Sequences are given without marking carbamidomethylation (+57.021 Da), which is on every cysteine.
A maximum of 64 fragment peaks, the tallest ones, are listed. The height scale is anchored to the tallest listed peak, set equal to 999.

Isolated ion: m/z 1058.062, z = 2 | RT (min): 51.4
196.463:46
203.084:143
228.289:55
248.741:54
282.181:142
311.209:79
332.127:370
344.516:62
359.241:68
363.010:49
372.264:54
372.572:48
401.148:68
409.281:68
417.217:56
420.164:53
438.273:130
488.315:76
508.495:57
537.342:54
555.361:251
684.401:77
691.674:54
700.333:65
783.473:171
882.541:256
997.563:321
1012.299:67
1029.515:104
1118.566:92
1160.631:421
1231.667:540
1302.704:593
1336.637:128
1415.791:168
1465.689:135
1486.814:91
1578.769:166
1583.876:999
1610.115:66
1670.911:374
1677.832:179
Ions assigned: 359.241 y3; 555.361 y5; 684.401 y6; 783.473 y7; 882.541 y8; 997.563 y9; 1160.631 y10; 1231.667 y11; 1302.704 y12; 1415.791 y13; 1486.814 y14; 1583.876 y15; 1670.911 y16; 203.084 b2; 332.127 b3; 700.333 b7; 282.181 int PAL
Hits:
1) MAEISPALAAYDVVEPVALR: 0.99
Intensity explained: 72%
Backbone bonds with an ion: 15 of 19
Protein's organism: Chaetomium thermophilum
Precursor neutral mass: 2114.109 Da

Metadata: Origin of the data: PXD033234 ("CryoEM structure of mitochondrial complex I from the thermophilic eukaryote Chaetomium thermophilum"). In terms of species, the sample is from Thermochaetoides thermophila. The sample: material: purified mitochondrial complex I. The peptides result from digestion with trypsin. Instrument used: Orbitrap Fusion Lumos. Fragmentation used: HCD.